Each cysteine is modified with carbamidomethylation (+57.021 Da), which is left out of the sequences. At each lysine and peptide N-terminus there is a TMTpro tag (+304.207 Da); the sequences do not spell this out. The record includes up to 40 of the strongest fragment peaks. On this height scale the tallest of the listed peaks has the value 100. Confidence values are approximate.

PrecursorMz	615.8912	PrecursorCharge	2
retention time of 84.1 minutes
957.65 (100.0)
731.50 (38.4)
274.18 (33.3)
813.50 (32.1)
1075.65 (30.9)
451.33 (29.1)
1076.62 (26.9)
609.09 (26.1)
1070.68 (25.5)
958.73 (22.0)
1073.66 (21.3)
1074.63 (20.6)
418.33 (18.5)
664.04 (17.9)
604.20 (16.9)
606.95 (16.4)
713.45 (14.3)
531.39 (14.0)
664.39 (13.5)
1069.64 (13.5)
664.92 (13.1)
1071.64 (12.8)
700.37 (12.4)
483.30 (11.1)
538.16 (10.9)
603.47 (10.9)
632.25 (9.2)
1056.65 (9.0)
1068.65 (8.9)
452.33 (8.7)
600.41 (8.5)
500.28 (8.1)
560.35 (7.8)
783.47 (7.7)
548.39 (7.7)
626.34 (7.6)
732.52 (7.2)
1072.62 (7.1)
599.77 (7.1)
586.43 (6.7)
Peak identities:
- 274.18: y2
- 500.28: y4
- 700.37: y6
- 813.50: y7
- 418.33: b1
- 531.39: b2
- 731.50: b4
- 957.65: b6
- 1056.65: b7
- 483.30: y4-NH3
- 600.41: b3-H2O
- 713.45: b4-H2O
- 606.95: parent-H2O++
- 732.52: b4 isotope
- 958.73: b6 isotope
Ranking:
#1 LLSLPEVR (99%)
Formula: C50[13C]7H100N12[15N]2O15
Observed mass: 1229.768 Da

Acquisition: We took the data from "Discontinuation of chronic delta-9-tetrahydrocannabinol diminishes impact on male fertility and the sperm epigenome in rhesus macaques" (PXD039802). Material from Macaca mulatta was analysed. Seminal fluid proteins digested on S-Trap micro with trypsin, labelled with TMTpro 18-plex in two plexes with pooled references; 2D reversed-phase fractionation (20 fractions), 140-min LC, Orbitrap Fusion SPS-MS3. Sample conditions: run type: fraction series; material: seminal fluid; mixed conditions: pre-THC, moderate THC, heavy THC and post-discontinuation samples plus pooled reference. Proteins were proteolysed with trypsin. Which instrument? Orbitrap Fusion. Expect fragment mass errors of up to 0.5 m/z.